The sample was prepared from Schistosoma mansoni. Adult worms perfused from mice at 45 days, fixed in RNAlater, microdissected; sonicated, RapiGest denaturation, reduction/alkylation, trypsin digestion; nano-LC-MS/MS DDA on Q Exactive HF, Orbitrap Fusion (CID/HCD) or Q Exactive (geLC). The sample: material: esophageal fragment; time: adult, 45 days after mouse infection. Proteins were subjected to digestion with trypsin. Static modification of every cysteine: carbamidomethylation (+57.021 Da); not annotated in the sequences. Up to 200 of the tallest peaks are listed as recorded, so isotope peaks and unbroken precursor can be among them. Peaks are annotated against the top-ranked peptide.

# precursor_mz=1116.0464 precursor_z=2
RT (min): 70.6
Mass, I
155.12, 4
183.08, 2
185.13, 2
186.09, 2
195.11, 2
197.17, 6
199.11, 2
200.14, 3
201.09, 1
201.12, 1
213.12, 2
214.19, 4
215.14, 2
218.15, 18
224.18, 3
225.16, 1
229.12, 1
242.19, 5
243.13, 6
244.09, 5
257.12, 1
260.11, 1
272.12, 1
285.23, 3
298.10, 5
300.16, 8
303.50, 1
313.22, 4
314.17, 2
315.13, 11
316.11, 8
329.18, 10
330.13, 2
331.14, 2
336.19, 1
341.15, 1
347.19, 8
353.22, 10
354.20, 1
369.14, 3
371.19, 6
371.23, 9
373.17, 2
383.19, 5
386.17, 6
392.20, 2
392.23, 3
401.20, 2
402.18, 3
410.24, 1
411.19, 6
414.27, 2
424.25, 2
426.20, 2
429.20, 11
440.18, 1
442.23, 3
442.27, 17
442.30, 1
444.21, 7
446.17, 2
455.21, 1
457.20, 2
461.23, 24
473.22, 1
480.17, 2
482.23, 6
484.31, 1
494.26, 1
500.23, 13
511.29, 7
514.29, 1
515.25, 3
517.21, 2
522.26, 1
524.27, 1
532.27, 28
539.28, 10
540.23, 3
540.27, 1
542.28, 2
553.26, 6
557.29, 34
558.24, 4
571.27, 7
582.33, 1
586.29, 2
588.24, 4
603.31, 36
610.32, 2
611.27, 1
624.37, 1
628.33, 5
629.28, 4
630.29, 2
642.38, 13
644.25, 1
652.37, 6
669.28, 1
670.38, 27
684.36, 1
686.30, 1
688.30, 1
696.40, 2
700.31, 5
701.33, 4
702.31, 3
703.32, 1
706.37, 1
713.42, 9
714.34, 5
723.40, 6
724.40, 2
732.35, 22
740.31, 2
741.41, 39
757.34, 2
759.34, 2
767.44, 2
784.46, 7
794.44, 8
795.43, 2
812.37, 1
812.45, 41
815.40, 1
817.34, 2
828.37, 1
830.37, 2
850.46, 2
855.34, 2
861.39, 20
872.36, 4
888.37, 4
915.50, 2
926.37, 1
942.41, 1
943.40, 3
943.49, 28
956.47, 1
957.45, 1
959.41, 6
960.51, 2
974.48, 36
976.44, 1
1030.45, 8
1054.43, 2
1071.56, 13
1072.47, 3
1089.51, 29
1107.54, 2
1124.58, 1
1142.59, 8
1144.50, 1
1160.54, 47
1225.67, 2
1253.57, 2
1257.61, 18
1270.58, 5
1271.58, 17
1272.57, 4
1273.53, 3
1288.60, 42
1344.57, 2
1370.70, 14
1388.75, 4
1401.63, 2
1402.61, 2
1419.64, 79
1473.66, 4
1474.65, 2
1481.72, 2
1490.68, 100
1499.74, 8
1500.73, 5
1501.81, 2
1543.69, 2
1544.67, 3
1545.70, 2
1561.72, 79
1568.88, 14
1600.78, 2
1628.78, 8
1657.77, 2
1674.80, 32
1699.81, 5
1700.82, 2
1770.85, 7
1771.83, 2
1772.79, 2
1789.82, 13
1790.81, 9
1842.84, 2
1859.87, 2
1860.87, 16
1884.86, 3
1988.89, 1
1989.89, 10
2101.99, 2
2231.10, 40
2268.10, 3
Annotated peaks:
183.08 int. EA-H2O
185.13 int. LA
186.09 int. AN
200.14 y2-H2O
201.09 int. EA
201.12 y2-NH3
214.19 a2
215.14 int. LE-CO
218.15 y2
224.18 b2-H2O
225.16 b2-NH3
229.12 int. DL
242.19 b2
243.13 int. LE
244.09 int. NE
257.12 int. AAN
260.11 int. MQ
272.12 int. EAA
298.10 int. EAD-H2O
300.16 int. ADL
314.17 int. LEA
315.13 int. QAD
316.11 int. EAD
329.18 y3-H2O
330.13 int. EEA
331.14 int. AMQ
347.19 y3
353.22 b3-H2O
354.20 b3-NH3
371.19 int. ADLA
371.23 b3
386.17 int. EAAN
402.18 int. AAMQ
414.27 a4
424.25 b4-H2O
429.20 int. LEAD
442.27 b4
444.21 y4-NH3
446.17 int. MQAD
461.23 y4
515.25 y5-NH3
532.27 y5
539.28 b5-H2O
540.27 b5-NH3
557.29 b5
586.29 y6-NH3
603.31 y6
642.38 a6
652.37 b6-H2O
670.38 b6
713.42 a7
714.34 y7-H2O
723.40 b7-H2O
732.35 y7
741.41 b7
784.46 a8
794.44 b8-H2O
795.43 b8-NH3
812.45 b8
861.39 y8
915.50 a9
943.49 b9
956.47 y9-H2O
957.45 y9-NH3
974.48 y9
1071.56 b10
1089.51 y10
1107.54 prec-NH3++
1124.58 b11-H2O
1142.59 b11
1160.54 y11
1257.61 b12
1270.58 y12-H2O
1271.58 y12-NH3
1288.60 y12
1370.70 b13
1401.63 y13-H2O
1402.61 y13-NH3
1419.64 y13
1473.66 y14-NH3
1481.72 b14-H2O
1490.68 y14
1499.74 b14
1543.69 y15-H2O
1561.72 y15
1600.78 a15
1628.78 b15
1657.77 y16-NH3
1674.80 y16
1699.81 b16
1700.82 b16 isotope
1770.85 b17
1771.83 y17-H2O
1772.79 y17-NH3
1789.82 y17
1790.81 y17 isotope
1842.84 y18-H2O
1860.87 y18
1989.89 y19
2231.10 prec
Suggested sequence: KLEADLAAMQADLEEAANEAK
P(correct): 0.99
Lower-ranked matches: none found
PTMs: none
Elemental formula: C93H155N25O36S
Theoretical neutral mass: 2230.0787 Da
Intensity explained: 82%
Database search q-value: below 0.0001
Precursor neutral mass: 2230.078 Da